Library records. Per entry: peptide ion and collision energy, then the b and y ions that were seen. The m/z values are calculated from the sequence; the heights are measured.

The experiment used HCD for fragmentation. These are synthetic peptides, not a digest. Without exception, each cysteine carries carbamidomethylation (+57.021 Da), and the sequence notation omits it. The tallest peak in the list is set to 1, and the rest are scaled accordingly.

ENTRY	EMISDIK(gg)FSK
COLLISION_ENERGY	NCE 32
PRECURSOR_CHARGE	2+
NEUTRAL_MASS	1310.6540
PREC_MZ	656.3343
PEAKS
147.113 ... 0.11 <y1>
234.145 ... 0.09 <y2>
261.090 ... 0.39 <b2>
381.213 ... 0.14 <y3>
623.351 ... 0.30 <y4>
736.435 ... 0.18 <y5>
851.462 ... 0.21 <y6>
938.494 ... 1.00 <y7>
1051.578 ... 0.40 <y8>
$$$$

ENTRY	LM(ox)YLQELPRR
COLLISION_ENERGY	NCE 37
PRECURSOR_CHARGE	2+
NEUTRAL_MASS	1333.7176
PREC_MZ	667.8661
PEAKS
175.119 ... 1.00 <y1>
261.127 ... 0.49 <b2>
331.220 ... 0.03 <y2>
335.703 ... 0.03 <y5²⁺>
399.733 ... 0.09 <y6²⁺>
424.190 ... 0.29 <b3>
428.273 ... 0.29 <y3>
456.275 ... 0.22 <y7²⁺>
537.806 ... 0.51 <y8²⁺>
541.357 ... 0.34 <y4>
611.324 ... 0.05 <y9²⁺>
670.399 ... 0.19 <y5>
798.458 ... 0.29 <y6>
911.542 ... 0.18 <y7>
1074.605 ... 0.21 <y8>
$$$$

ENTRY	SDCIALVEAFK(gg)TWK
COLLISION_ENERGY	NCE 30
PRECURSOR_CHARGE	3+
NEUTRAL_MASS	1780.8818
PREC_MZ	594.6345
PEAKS
147.113 ... 0.22 <y1>
203.066 ... 0.39 <b2>
333.192 ... 0.19 <y2>
338.692 ... 0.03 <y4²⁺>
363.097 ... 0.48 <b3>
412.227 ... 0.13 <y5²⁺>
434.240 ... 0.44 <y3>
447.745 ... 0.14 <y6²⁺>
476.181 ... 0.11 <b4>
512.267 ... 0.07 <y7²⁺>
547.218 ... 0.42 <b5>
561.801 ... 0.23 <y8²⁺>
618.343 ... 0.10 <y9²⁺>
653.861 ... 0.16 <y10²⁺>
660.302 ... 0.46 <b6>
676.378 ... 0.49 <y4>
710.403 ... 0.08 <y11²⁺>
759.371 ... 0.18 <b7>
790.419 ... 0.10 <y12²⁺>
823.446 ... 0.70 <y5>
888.413 ... 0.07 <b8>
894.483 ... 0.89 <y6>
959.450 ... 0.04 <b9>
1023.526 ... 1.00 <y7>
1122.594 ... 0.43 <y8>
1235.678 ... 0.12 <y9>
1306.715 ... 0.13 <y10>
$$$$

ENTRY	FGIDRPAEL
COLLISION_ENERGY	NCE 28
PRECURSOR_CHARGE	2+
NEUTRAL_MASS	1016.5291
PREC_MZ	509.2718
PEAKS
132.102 ... 0.16 <y1>
205.097 ... 0.24 <b2>
261.145 ... 0.02 <y2>
318.181 ... 0.03 <b3>
379.203 ... 0.03 <b7²⁺>
407.227 ... 0.03 <y7²⁺>
429.234 ... 0.07 <y4>
433.208 ... 0.03 <b4>
443.725 ... 0.13 <b8²⁺>
585.336 ... 0.12 <y5>
589.309 ... 0.10 <b5>
686.362 ... 0.01 <b6>
700.362 ... 0.66 <y6>
757.399 ... 0.16 <b7>
813.446 ... 0.44 <y7>
870.468 ... 1.00 <y8>
886.442 ... 0.31 <b8>
$$$$

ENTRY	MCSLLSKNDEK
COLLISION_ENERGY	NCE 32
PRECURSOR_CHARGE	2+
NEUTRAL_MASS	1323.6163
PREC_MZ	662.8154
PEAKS
147.113 ... 0.36 <y1>
276.155 ... 0.42 <y2>
292.078 ... 0.57 <b2>
379.110 ... 0.38 <b3>
391.182 ... 0.14 <y3>
473.764 ... 0.04 <y8²⁺>
492.194 ... 0.11 <b4>
505.225 ... 0.25 <y4>
517.280 ... 0.09 <y9²⁺>
597.295 ... 0.52 <y10²⁺>
605.279 ... 0.04 <b5>
633.320 ... 0.23 <y5>
720.352 ... 0.90 <y6>
833.436 ... 0.69 <y7>
946.520 ... 0.31 <y8>
1033.552 ... 1.00 <y9>
1049.475 ... 0.22 <b9>
1178.518 ... 0.05 <b10>
1193.583 ... 0.21 <y10>
$$$$

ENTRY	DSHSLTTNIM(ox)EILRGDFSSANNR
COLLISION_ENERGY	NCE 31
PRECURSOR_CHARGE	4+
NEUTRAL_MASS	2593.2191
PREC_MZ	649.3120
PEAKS
175.119 ... 0.04 <y1>
281.141 ... 0.03 <y5²⁺>
289.162 ... 0.02 <y2>
321.148 ... 0.01 <b6²⁺>
324.657 ... 0.02 <y6²⁺>
340.125 ... 0.08 <b3>
371.672 ... 0.01 <b7²⁺>
403.205 ... 0.13 <y3>
427.157 ... 0.09 <b4>
428.693 ... 0.07 <b8²⁺>
474.242 ... 0.17 <y4>
485.235 ... 0.09 <b9²⁺>
540.241 ... 0.10 <b5>
542.595 ... 0.05 <y14³⁺>
558.753 ... 0.04 <b10²⁺>
561.274 ... 0.24 <y5>
562.266 ... 0.14 <y10²⁺>
580.290 ... 0.11 <y15³⁺>
618.304 ... 0.02 <y16³⁺>
618.808 ... 0.31 <y11²⁺>
623.274 ... 0.10 <b11²⁺>
641.289 ... 0.14 <b6>
648.306 ... 0.16 <y6>
675.350 ... 0.39 <y12²⁺>
723.364 ... 0.02 <y19³⁺>
739.871 ... 1.00 <y13²⁺>
742.337 ... 0.07 <b7>
795.374 ... 0.11 <y7>
813.389 ... 0.85 <y14²⁺>
814.409 ... 0.33 <b14²⁺>
856.380 ... 0.35 <b8>
869.931 ... 0.10 <y15²⁺>
900.433 ... 0.07 <b16²⁺>
926.952 ... 0.02 <y16²⁺>
967.423 ... 0.02 <y9>
969.464 ... 0.10 <b9>
973.967 ... 0.02 <b17²⁺>
$$$$

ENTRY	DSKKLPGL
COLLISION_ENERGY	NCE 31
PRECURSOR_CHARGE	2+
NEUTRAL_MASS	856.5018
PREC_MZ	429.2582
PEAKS
132.102 ... 0.34 <y1>
189.123 ... 0.13 <y2>
203.066 ... 0.05 <b2>
286.176 ... 1.00 <y3>
328.229 ... 0.09 <y6²⁺>
335.200 ... 0.09 <b6²⁺>
363.711 ... 0.12 <b7²⁺>
371.745 ... 0.78 <y7²⁺>
399.260 ... 0.13 <y4>
459.256 ... 0.11 <b4>
527.355 ... 0.27 <y5>
572.340 ... 0.49 <b5>
655.450 ... 0.20 <y6>
726.414 ... 0.08 <b7>
742.482 ... 0.06 <y7>
$$$$

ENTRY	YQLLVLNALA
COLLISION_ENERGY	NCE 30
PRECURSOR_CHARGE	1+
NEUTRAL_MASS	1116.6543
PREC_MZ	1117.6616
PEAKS
292.129 ... 0.74 <b2>
405.213 ... 1.00 <b3>
518.297 ... 0.42 <b4>
617.366 ... 0.26 <b5>
730.450 ... 0.06 <b6>
844.493 ... 0.02 <b7>
915.530 ... 0.19 <b8>
1028.614 ... 0.01 <b9>
$$$$

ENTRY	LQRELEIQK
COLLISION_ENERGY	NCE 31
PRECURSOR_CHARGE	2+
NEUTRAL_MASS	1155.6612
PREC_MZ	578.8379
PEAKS
147.113 ... 0.25 <y1>
242.150 ... 0.09 <b2>
259.153 ... 0.01 <y4²⁺>
275.171 ... 0.15 <y2>
385.214 ... 0.09 <b6²⁺>
388.255 ... 0.12 <y3>
398.251 ... 0.02 <b3>
441.756 ... 0.05 <b7²⁺>
517.298 ... 0.03 <y4>
522.296 ... 0.03 <y8²⁺>
527.294 ... 0.04 <b4>
630.382 ... 0.01 <y5>
640.378 ... 0.08 <b5>
769.420 ... 1.00 <b6>
882.504 ... 0.65 <b7>
915.526 ... 0.03 <y7>
1010.563 ... 0.43 <b8>
$$$$

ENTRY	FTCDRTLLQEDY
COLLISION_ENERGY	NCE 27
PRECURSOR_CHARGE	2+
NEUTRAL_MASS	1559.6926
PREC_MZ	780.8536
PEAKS
182.081 ... 0.48 <y1>
249.123 ... 0.14 <b2>
297.108 ... 0.39 <y2>
409.154 ... 0.02 <b3>
426.151 ... 0.08 <y3>
447.711 ... 0.04 <b7²⁺>
504.253 ... 0.06 <b8²⁺>
554.209 ... 0.09 <y4>
568.282 ... 0.16 <b9²⁺>
632.803 ... 0.05 <b10²⁺>
667.293 ... 0.04 <y5>
680.282 ... 0.09 <b5>
690.317 ... 0.09 <b11²⁺>
780.377 ... 0.59 <y6>
781.330 ... 0.25 <b6>
894.414 ... 0.55 <b7>
1007.498 ... 1.00 <b8>
1037.526 ... 0.04 <y8>
1135.556 ... 0.65 <b9>
1152.553 ... 0.07 <y9>
1264.599 ... 0.29 <b10>
1312.584 ... 0.19 <y10>
1379.626 ... 0.14 <b11>
1413.631 ... 0.03 <y11>
$$$$